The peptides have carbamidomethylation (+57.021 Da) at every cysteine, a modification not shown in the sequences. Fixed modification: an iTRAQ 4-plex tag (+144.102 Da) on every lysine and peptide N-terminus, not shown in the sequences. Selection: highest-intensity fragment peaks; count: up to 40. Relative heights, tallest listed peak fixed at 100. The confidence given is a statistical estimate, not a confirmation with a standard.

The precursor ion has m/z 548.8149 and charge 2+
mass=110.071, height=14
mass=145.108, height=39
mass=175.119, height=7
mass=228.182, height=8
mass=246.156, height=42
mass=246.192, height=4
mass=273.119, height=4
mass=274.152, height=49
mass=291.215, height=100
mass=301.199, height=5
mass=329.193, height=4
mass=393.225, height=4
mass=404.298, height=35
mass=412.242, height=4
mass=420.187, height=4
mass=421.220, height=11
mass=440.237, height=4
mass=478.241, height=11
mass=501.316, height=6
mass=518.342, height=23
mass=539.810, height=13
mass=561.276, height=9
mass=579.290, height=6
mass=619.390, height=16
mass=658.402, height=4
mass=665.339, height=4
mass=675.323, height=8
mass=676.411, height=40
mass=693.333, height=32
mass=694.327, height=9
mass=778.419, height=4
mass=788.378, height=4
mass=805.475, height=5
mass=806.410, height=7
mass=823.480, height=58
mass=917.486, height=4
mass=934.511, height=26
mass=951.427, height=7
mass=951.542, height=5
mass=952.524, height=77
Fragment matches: 291.215 is y1 | 404.298 is y2 | 518.342 is y3 | 619.390 is y4 | 676.411 is y5 | 823.480 is y6 | 412.242 is y6 2+ | 274.152 is b1 | 421.220 is b2 | 478.241 is b3 | 579.290 is b4 | 693.333 is b5 | 806.410 is b6 | 501.316 is y3-NH3 | 658.402 is y5-H2O | 805.475 is y6-H2O | 561.276 is b4-H2O | 675.323 is b5-H2O | 246.156 is a1 | 393.225 is a2 | 665.339 is a5 | 778.419 is a6 | 539.810 is precursor-H2O 2+ | 273.119 is internal GTN | 420.187 is internal FGTN | 145.108 is cleaved tag
Putative peptide: EFGTNIK [confident]
Elemental formula: C44[13C]6H81N11[15N]2O14; Theoretical neutral mass: 1095.6168 Da; Precursor error: -1.4 ppm; Species: Mus musculus

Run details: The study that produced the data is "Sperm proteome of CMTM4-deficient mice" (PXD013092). Species of origin: Mus musculus. Recorded for this sample: material: sperm; itraq mix: Cmtm4 knockout and wild type. The digesting enzyme was trypsin. The instrument in this experiment was Q Exactive.